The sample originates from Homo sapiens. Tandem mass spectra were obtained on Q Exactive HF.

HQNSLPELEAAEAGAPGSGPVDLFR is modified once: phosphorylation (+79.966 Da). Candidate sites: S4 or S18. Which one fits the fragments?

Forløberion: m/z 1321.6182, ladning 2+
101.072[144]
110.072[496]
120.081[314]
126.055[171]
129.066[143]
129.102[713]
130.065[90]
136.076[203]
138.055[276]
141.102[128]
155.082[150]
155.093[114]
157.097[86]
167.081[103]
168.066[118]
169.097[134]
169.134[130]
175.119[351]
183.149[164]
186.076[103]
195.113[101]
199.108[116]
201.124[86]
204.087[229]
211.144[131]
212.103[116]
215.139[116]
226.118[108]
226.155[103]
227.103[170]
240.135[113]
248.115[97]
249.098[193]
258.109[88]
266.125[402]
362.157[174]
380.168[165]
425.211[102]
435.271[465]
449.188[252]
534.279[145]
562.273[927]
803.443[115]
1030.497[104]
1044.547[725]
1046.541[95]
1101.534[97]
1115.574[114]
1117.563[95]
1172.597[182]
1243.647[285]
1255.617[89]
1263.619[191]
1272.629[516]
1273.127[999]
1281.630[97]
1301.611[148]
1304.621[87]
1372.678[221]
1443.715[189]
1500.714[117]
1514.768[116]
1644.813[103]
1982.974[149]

site: S4 | peptide: HQNS(+79.97)LPELEAAEAGAPGSGPVDLFR. Localization to S4 is in line with y10 at 1044.547, y13 at 1243.647 and y15 at 1443.715; localization to S18 is not.

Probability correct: 99%
Assigned peaks:
ion	m/z
y1	175.119
y3	435.271
y7	803.443
y10	1044.547
y11	1115.574
y12	1172.597
y13	1243.647
y14	1372.678
y15	1443.715
y16	1514.768
y20	1982.974
b2	266.125
b3	380.168
b2-H2O	248.115
b2-NH3	249.098
b3-H2O	362.157
b4-H3PO4	449.188
b5-H3PO4	562.273
b9-H3PO4	1030.497
b10-H3PO4	1101.534
b12-H3PO4	1301.611
b15-H3PO4	1500.714
precursor-H3PO4 2+	1272.629
AG internal	129.066
AP-CO internal	141.102
PG internal	155.082
AP internal	169.097
LP-CO internal	183.149
PE-CO internal	199.108
LP internal	211.144
GAP internal	226.118
PE internal	227.103
EAG internal	258.109
Imm-Q	101.072
Imm-H	110.072
Imm-F	120.081
precursor-H3PO4 2+ isotope	1273.127